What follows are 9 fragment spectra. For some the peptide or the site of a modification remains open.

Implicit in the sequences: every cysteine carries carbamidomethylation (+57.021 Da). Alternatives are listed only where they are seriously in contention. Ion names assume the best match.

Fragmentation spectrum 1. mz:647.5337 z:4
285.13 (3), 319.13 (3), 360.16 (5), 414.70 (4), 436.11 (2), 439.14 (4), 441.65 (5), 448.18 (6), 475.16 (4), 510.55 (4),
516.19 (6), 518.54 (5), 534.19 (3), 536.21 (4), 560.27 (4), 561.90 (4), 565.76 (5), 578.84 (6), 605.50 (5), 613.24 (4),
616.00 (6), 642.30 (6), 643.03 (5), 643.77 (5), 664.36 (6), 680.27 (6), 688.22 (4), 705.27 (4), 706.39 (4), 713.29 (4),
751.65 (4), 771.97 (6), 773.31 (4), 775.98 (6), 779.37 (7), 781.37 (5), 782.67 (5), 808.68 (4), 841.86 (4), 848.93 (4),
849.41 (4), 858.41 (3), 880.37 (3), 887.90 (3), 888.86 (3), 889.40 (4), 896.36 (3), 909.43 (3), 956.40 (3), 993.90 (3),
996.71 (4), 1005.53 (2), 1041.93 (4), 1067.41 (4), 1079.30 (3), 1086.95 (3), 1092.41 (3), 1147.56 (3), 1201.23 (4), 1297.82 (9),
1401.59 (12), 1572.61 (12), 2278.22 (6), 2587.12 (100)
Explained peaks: 414.70 (b7^2+), 613.24 (b10^2+), 643.03 (p-H2O^4+), 664.36 (y6), 713.29 (b12^2+), 779.37 (y7), 880.37 (y15^2+), 896.36 (b15-NH3^2+), 1041.93 (y18-NH3^2+), 1572.61 (b13), 2587.12 (p)
Best candidate: KPFDPENTEEAEFHVDESTTVK with a calcium ion in place of two protons (+37.947 Da); the site is not settled, probability 40%

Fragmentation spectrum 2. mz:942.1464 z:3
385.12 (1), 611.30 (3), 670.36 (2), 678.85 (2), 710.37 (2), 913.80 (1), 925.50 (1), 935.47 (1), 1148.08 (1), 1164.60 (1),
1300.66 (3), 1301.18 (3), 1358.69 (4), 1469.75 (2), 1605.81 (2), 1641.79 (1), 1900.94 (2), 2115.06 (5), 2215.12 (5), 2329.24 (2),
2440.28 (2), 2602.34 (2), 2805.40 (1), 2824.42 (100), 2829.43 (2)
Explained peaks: 385.12 (b3), 611.30 (b5), 670.36 (y6), 678.85 (b12^2+), 710.37 (b6), 935.47 (b17-H2O^2+), 1300.66 (y12), 1605.81 (y15), 1900.94 (y18), 2115.06 (y20), 2440.28 (y23), 2824.42 (p)
Best candidate: SHCLLVTLASHHPADFTPAVHASLDK, probability 90%

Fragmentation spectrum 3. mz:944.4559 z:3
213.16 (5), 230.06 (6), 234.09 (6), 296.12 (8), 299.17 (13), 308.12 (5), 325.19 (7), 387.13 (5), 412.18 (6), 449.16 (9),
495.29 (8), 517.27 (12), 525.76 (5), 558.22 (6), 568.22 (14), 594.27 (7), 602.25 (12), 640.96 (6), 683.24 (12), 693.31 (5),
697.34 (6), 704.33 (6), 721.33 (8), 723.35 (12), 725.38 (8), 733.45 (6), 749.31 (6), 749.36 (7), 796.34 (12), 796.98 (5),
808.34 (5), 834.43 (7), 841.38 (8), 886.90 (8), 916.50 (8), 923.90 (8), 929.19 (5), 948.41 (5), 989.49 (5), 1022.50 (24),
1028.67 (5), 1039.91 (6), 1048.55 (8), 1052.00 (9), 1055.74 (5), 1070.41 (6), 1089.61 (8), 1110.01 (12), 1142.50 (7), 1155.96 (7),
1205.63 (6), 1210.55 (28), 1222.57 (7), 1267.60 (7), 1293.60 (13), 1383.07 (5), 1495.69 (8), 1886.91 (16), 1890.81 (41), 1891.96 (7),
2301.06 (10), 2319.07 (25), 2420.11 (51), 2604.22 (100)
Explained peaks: 299.17 (b3), 495.29 (b5-H2O), 721.33 (y7), 834.43 (y8), 1022.50 (y10), 1052.00 (y20^2+), 1210.55 (y23^2+), 1222.57 (y12), 1293.60 (y25-H2O^2+), 2301.06 (y22-H2O), 2319.07 (y22), 2420.11 (y23), 2604.22 (y25)
Best candidate: VQALTTDSMLEDLGIAESTIAEETSGK plus a sodium ion in place of a proton (+21.982 Da), site not determined, probability 40%

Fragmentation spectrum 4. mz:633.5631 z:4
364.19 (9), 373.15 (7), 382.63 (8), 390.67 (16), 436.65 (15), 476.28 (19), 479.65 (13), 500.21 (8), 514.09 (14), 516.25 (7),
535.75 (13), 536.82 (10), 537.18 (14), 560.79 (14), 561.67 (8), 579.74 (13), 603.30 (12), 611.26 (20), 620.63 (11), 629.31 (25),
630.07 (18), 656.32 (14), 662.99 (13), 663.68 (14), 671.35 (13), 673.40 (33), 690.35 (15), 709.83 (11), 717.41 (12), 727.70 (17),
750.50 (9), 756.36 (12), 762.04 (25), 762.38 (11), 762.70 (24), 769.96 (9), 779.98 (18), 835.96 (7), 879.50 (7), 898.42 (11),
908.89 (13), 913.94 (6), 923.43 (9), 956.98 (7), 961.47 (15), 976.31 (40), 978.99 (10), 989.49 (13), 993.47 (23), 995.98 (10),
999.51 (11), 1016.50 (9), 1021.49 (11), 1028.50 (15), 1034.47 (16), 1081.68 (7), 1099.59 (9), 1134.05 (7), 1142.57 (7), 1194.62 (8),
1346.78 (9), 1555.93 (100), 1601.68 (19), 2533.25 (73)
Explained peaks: 476.28 (y4), 629.31 (p-NH3^4+), 673.40 (y12^2+), 717.41 (y7), 769.96 (y14-NH3^2+), 879.50 (y16^2+), 976.31 (b9), 1028.50 (b19^2+), 1134.05 (b21-NH3^2+), 1142.57 (b21^2+), 1555.93 (y14), 1601.68 (b14-NH3)
Best candidate: EATESFASDPILYRPVAVALDTK with a potassium ion in place of a proton (+37.956 Da) (unlocalised), probability 30%

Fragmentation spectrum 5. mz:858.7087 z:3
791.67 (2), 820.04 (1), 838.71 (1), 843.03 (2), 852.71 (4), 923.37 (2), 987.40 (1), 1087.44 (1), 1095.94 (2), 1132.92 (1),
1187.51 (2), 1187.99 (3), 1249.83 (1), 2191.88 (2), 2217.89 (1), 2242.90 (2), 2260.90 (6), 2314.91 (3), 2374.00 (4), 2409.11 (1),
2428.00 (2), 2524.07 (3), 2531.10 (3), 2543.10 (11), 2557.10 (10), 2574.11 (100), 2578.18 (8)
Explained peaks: 852.71 (p-H2O^3+), 1087.44 (y19^2+), 1187.51 (y21^2+), 2242.90 (y20-H2O), 2260.90 (y20), 2374.00 (y21), 2428.00 (b22), 2574.11 (p)
Best candidate: TVLSANADHMAQIEGLM[Oxidation]DDVDFK and a calcium ion in place of two protons (+37.947 Da), position not fixed by the fragments, probability 20%; or TVLSANADHM[Oxidation]AQIEGLMDDVDFK with a calcium ion in place of two protons (+37.947 Da) (unlocalised), probability 15%

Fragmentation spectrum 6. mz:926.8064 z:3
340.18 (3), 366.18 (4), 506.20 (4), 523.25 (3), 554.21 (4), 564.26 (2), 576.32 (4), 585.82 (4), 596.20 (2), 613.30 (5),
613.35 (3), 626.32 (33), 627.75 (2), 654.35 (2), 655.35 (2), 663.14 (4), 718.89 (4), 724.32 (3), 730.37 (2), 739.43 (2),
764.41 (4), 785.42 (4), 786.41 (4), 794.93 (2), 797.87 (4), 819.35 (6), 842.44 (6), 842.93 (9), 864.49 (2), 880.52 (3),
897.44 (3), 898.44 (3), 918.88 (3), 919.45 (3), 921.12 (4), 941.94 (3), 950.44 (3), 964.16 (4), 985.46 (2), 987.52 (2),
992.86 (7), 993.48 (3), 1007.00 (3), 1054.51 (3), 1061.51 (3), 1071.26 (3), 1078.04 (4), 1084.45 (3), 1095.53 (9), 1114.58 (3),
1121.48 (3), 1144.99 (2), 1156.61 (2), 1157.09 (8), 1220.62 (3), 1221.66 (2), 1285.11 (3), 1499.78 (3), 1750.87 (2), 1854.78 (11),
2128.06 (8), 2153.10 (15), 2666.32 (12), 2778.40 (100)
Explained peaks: 340.18 (b3), 626.32 (y5), 654.35 (b6), 724.32 (y6-NH3), 785.42 (b14^2+), 842.44 (b15^2+), 880.52 (b8), 897.44 (y8), 921.12 (p-NH3^3+), 1054.51 (y19-NH3^2+), 1095.53 (y10), 2153.10 (b20), 2778.40 (p)
Best candidate: IPEQSVLLLHACAHNPTGVDPRPEQ, probability 85%

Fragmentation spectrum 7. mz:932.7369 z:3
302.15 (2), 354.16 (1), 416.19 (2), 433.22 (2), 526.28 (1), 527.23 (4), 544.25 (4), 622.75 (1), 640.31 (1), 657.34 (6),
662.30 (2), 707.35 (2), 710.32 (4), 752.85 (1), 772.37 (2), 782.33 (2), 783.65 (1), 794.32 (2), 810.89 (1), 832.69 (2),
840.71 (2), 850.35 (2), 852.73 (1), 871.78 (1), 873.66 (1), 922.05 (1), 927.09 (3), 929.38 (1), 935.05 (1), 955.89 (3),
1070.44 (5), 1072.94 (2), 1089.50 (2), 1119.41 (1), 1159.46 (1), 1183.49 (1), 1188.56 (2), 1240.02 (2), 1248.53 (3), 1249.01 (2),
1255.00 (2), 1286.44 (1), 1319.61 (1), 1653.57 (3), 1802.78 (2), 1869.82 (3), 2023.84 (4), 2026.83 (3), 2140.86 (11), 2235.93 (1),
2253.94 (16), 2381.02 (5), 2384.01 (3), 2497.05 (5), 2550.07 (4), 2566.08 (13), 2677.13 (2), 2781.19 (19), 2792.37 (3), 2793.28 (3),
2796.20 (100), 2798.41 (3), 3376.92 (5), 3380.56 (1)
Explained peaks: 302.15 (b3), 416.19 (b4), 527.23 (b5-NH3), 544.25 (b5), 640.31 (b6-NH3), 657.34 (b6), 710.32 (y6), 752.85 (y13^2+), 772.37 (b7), 955.89 (y16^2+), 1070.44 (y18^2+), 1089.50 (y9), 1159.46 (b10-H2O), 1188.56 (y10), 1319.61 (y11), 2235.93 (y19-NH3), 2381.02 (y20), 2566.08 (y22), 2796.20 (p)
Best candidate: MVANQLDNCMN[Deamidated]GQMVEHLMDSVMK, probability 95%

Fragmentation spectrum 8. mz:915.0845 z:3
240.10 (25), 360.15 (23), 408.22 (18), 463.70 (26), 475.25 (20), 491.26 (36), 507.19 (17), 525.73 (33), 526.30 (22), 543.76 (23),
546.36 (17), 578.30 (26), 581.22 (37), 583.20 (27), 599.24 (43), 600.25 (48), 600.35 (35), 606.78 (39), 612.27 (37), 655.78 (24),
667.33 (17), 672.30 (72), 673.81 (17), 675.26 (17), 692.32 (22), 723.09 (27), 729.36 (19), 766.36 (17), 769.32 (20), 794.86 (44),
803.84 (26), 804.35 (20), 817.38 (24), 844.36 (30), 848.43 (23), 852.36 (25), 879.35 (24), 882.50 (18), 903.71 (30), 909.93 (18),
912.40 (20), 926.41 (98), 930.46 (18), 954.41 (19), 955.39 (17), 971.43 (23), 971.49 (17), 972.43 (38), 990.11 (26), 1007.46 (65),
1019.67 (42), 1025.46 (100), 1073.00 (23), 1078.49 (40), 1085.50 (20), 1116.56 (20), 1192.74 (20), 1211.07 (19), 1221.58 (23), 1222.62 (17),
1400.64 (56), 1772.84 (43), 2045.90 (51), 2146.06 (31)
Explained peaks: 463.70 (y8^2+), 475.25 (FDIV internal), 491.26 (y4), 578.30 (y5), 581.22 (b7-H2O), 599.24 (b7), 692.32 (y12-NH3^2+), 766.36 (y7), 926.41 (y8), 954.41 (b10-NH3), 971.43 (b10), 1007.46 (y9-H2O), 1025.46 (y9), 1073.00 (y18^2+), 1400.64 (y12), 1772.84 (y15)
Best candidate: GPN[Deamidated]GNSAPFQLQMFDIVCSTSWASK, probability 60%; or GPNGN[Deamidated]SAPFQLQMFDIVCSTSWASK, probability 20%

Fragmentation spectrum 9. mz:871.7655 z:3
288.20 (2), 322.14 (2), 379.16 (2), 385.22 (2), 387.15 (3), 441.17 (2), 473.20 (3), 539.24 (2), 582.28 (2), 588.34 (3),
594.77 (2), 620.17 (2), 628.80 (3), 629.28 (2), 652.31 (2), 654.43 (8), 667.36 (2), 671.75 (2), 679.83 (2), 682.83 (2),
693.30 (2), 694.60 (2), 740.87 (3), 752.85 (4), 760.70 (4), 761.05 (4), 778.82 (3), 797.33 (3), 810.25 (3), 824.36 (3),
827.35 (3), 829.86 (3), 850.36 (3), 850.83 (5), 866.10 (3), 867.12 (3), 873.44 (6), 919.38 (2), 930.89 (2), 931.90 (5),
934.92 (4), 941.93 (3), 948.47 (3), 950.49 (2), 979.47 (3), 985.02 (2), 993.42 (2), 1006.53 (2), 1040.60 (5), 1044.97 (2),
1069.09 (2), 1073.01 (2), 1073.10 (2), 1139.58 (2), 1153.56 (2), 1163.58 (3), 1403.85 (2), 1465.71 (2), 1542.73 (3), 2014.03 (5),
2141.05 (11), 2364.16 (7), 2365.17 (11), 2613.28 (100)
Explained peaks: 288.20 (y2), 473.20 (b4), 654.43 (y6), 693.30 (b12^2+), 866.10 (p-NH3^3+), 930.89 (b17^2+), 1006.53 (y19^2+), 1040.60 (y10), 1139.58 (y21^2+), 2141.05 (y20), 2365.17 (y22), 2613.28 (p)
Best candidate: TFSHELSDFGLESTTGEVPVVAIR with a sodium ion in place of a proton (+21.982 Da) (unlocalised), probability 40%

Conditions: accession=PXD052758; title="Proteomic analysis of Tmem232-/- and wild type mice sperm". Biological source: Mus musculus. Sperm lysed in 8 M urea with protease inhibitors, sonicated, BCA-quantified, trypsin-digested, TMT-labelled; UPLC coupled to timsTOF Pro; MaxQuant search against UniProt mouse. Protease used: trypsin. MS instrument: timsTOF Pro. Fragment peaks have been charge-reduced to 1+ wherever their charge could be determined.